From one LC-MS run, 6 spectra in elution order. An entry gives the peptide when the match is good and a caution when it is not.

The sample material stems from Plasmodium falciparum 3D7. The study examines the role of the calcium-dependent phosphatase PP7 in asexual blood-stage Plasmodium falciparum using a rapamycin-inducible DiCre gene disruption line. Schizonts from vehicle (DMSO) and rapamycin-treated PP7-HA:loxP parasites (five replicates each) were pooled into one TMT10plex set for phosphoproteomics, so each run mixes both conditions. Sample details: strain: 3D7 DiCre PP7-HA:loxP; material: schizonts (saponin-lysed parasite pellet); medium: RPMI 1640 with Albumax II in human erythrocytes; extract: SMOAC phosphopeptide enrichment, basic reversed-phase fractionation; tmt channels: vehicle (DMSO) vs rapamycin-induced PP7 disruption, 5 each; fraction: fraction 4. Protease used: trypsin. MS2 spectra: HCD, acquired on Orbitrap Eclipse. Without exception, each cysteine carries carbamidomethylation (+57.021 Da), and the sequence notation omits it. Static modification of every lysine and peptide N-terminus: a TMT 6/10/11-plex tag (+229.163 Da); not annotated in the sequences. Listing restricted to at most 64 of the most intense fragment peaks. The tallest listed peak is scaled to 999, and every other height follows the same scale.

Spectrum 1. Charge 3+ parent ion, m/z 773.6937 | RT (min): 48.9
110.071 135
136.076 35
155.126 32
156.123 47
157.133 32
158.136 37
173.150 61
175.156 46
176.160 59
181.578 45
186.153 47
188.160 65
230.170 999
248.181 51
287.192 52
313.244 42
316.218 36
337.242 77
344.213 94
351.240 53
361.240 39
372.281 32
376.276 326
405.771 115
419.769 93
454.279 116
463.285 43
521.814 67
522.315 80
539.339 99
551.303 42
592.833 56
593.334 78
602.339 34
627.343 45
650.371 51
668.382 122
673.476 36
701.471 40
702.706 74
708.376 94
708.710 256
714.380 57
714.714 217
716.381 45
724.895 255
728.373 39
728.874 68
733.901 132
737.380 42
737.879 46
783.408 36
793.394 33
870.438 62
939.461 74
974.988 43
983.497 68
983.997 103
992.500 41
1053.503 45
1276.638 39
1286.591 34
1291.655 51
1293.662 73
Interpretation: NKHS(ph)YNS(ph)SDEYK
Match probability: 85%
Other contenders: NKHS(ph)YNSS(ph)DEYK - 15%
The fragments leave the site open.
Intensity explained: 48% | Stretches of unproven order: S4-S7
Peak identities under the best match: {"230.170": "cleaved tag", "376.276": "y1", "110.071": "immonium H", "668.382": "y3", "454.279": "b4-H3PO4++", "539.339": "y2", "344.213": "b1", "419.769": "b3++", "522.315": "y2-NH3", "593.334": "b6-H3PO4++ isotope", "939.461": "y6-H3PO4", "870.438": "y5", "592.833": "b6-H3PO4++", "351.240": "b2++", "650.371": "y3-H2O", "1053.503": "y7-H3PO4", "701.471": "b2", "316.218": "a1", "673.476": "a2", "783.408": "y4", "136.076": "immonium Y"}

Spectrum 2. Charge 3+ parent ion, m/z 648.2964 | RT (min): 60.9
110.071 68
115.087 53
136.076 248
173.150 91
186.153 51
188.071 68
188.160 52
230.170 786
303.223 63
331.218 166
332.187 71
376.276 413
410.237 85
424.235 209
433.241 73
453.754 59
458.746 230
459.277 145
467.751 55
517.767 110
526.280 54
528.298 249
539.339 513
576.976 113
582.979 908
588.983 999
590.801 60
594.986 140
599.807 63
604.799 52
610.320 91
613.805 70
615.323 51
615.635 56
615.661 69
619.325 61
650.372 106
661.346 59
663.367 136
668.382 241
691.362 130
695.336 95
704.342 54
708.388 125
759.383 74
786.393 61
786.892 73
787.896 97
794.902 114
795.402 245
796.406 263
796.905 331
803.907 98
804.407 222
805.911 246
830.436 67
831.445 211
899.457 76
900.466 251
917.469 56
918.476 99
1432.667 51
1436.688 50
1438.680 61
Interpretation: TQS(ph)YRS(ph)YEYK
Match probability: 98%
Other contenders: n/a
Intensity explained: 38% | Stretches of unproven order: S3-S6
Peak identities: {"230.170": "cleaved tag", "539.339": "y2", "376.276": "y1", "900.466": "y5-H3PO4", "528.298": "b3-H3PO4", "136.076": "immonium Y", "668.382": "y3", "831.445": "y4", "424.235": "b5-H3PO4++", "331.218": "b1", "459.277": "b2", "691.362": "b4-H3PO4", "650.372": "y3-H2O", "610.320": "y7-H3PO4++", "303.223": "a1", "615.635": "parent-H3PO4+++"}

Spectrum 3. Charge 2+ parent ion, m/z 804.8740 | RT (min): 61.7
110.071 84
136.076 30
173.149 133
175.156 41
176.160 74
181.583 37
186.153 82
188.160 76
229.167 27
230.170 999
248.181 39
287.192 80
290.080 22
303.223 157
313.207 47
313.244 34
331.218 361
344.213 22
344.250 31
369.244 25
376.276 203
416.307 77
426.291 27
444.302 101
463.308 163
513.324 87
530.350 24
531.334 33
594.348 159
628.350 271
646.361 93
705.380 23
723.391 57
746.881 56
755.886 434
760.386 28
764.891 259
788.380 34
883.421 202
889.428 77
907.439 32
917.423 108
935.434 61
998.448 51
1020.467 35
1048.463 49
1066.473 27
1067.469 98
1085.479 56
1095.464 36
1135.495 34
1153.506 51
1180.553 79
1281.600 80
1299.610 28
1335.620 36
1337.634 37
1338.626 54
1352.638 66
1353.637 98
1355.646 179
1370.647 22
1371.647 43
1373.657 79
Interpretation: TIS(ph)DCEMSK
Match probability: 99%
Other contenders: n/a
Intensity explained: 61% | Stretches of unproven order: none
Peak identities: {"230.170": "cleaved tag", "755.886": "parent-H3PO4++", "331.218": "b1", "628.350": "b4-H3PO4", "376.276": "y1", "883.421": "y5", "463.308": "y2", "594.348": "y3", "303.223": "a1", "917.423": "b6-H3PO4", "444.302": "b2", "1067.469": "y7-H3PO4", "513.324": "b3-H3PO4", "1180.553": "y8-H3PO4", "416.307": "a2", "723.391": "y4", "998.448": "y6", "1048.463": "b7-H3PO4", "788.380": "b5-H3PO4", "1135.495": "b8-H3PO4", "426.291": "b2-H2O", "705.380": "y4-H2O", "290.080": "internal CE"}

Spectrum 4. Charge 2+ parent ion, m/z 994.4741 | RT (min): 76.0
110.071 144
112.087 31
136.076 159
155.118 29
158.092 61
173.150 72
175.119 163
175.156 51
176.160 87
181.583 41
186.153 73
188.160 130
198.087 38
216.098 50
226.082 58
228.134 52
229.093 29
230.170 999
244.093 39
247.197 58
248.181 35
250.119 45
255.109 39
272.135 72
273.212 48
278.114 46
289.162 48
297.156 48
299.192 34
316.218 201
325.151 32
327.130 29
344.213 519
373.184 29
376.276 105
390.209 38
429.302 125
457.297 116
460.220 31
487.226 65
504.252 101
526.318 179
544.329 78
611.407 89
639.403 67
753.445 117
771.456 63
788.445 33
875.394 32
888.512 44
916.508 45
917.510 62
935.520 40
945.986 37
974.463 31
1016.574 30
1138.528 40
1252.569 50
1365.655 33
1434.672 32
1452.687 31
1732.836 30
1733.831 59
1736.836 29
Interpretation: NIS(ph)INYVQNENTNR
Match probability: 90%
Other contenders: NISINY(ph)VQNENTNR - 10%
The fragments leave the site open.
Intensity explained: 59% | Stretches of unproven order: S3-Y6, Q8-E10
Peak identities under the best match: {"230.170": "cleaved tag", "344.213": "b1", "316.218": "a1", "526.318": "b3-H3PO4", "175.119": "y1", "136.076": "immonium Y", "429.302": "a2", "753.445": "b5-H3PO4", "457.297": "b2", "504.252": "y4", "272.135": "y2-NH3", "639.403": "b4-H3PO4", "487.226": "y4-NH3", "158.092": "y1-NH3", "289.162": "y2", "916.508": "b6-H3PO4", "390.209": "y3", "875.394": "y7", "112.087": "immonium R-NH3", "974.463": "y8", "373.184": "y3-NH3"}

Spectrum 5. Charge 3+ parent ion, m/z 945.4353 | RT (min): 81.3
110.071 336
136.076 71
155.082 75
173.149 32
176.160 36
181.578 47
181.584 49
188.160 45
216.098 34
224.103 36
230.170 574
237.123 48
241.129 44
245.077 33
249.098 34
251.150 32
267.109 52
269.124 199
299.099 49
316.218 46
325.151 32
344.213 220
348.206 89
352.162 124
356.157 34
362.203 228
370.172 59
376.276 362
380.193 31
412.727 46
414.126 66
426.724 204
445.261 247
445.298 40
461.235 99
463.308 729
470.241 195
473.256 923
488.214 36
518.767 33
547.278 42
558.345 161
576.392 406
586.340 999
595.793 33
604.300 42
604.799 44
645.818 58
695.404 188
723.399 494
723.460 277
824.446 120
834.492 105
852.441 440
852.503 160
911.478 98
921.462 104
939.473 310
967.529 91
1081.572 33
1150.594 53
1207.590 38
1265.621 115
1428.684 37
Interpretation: NELHESPGNTYDS(ph)NDEFLSK
Match probability: 75%
Other contenders: NELHESPGNT(ph)YDSNDEFLSK - 25%
The fragments leave the site open.
Peak identities under the best match: {"586.340": "b3", "473.256": "b2", "463.308": "y2", "230.170": "cleaved tag", "723.399": "b4", "852.441": "b5", "576.392": "y3", "376.276": "y1", "110.071": "immonium H", "939.473": "b6", "723.460": "y4", "445.261": "a2", "362.203": "b4++", "344.213": "b1", "426.724": "b5++", "269.124": "internal PGN", "470.241": "b6++", "695.404": "a4", "558.345": "a3", "852.503": "y5", "824.446": "a5", "1265.621": "y9-H3PO4", "834.492": "y5-H2O", "921.462": "b6-H2O", "461.235": "b6-H2O++", "911.478": "a6", "967.529": "y6", "155.082": "internal PG", "136.076": "immonium Y", "370.172": "internal PGNT", "645.818": "b10-H2O++", "1150.594": "y8-H3PO4", "267.109": "internal HE", "316.218": "a1", "604.799": "b9++ isotope", "547.278": "b8++", "604.300": "b9++", "445.298": "y2-H2O", "1207.590": "b9", "1428.684": "y10-H3PO4", "356.157": "internal SPGN", "216.098": "internal NT", "249.098": "internal HE-H2O", "1081.572": "y7", "245.077": "internal DE", "518.767": "b7++", "251.150": "internal LH", "380.193": "internal ELH"}

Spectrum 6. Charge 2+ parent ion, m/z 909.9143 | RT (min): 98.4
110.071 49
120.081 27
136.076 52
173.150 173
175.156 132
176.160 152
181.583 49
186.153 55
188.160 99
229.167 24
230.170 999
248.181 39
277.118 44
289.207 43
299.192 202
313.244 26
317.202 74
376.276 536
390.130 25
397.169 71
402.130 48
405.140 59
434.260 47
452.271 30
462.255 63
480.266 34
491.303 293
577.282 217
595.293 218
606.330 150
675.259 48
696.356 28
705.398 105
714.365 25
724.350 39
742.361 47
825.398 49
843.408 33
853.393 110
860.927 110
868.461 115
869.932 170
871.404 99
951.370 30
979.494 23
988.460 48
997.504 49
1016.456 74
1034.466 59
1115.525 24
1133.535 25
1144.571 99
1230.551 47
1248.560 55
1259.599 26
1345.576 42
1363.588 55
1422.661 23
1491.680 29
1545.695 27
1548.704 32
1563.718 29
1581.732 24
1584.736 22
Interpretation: S(ph)YDFEYVDDK
Match probability: 99%
Other contenders: n/a
Intensity explained: 58% | Stretches of unproven order: none
Peak identities: {"230.170": "cleaved tag", "376.276": "y1", "491.303": "y2", "577.282": "b3-H3PO4", "606.330": "y3", "868.461": "y5", "853.393": "b5-H3PO4", "860.927": "parent-H3PO4++", "705.398": "y4", "1144.571": "y7", "1016.456": "b6-H3PO4", "397.169": "b1", "462.255": "b2-H3PO4", "136.076": "immonium Y", "997.504": "y6", "675.259": "b3", "1230.551": "b8-H3PO4", "277.118": "internal FE", "1345.576": "b9-H3PO4", "724.350": "b4-H3PO4", "951.370": "b5", "120.081": "immonium F", "1259.599": "y8", "1115.525": "b7-H3PO4", "979.494": "y6-H2O", "1422.661": "y9"}